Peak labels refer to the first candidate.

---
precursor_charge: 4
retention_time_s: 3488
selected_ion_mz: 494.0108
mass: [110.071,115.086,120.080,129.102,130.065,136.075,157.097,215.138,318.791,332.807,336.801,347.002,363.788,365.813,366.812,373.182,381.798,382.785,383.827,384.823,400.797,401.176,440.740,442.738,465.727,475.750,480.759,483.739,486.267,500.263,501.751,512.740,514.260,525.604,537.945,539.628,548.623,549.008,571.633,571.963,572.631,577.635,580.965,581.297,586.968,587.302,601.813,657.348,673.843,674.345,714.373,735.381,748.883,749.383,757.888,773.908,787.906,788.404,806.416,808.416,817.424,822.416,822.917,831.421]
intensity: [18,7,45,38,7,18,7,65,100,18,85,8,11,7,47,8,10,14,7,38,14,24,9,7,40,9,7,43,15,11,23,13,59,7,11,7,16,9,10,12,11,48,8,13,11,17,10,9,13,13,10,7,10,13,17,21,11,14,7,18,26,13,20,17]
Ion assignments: 215.138 y2, 514.260 b4, 120.080 imm F, 401.176 b3, 587.302 b14+++ M+1, 486.267 a4, 788.404 b12++ M+1, 674.345 y11++ M+1, 673.843 y11++, 500.263 b8++, 586.968 b14+++, 787.906 b12++, 714.373 b6, 657.348 b10++, 373.182 a3, 525.604 b12+++
Likeliest peptide: DRELISERWKNFPSPV - 99%
Calculated mass: 1972.0167 Da | Precursor mass error: -1.3 ppm | Intensity explained: 26% | Bonds covered: 8 of 15 | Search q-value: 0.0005 | Protein's organism: Homo sapiens | Observed mass: 1972.014 Da | Order taken from the database: D1-E3, E7-R8, W9-K10, N11-F12, P13-S14, P15-V16

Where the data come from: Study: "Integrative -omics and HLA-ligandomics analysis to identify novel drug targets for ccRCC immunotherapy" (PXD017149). Species sampled: Homo sapiens. The sample: material: tumor tissue; clinical group: clear cell renal cell carcinoma; extract: HLA class II peptides (Tü39 and L243 immunoprecipitation). There was no protease digestion in this experiment. Spectra from LTQ Orbitrap, fragmentation method HCD.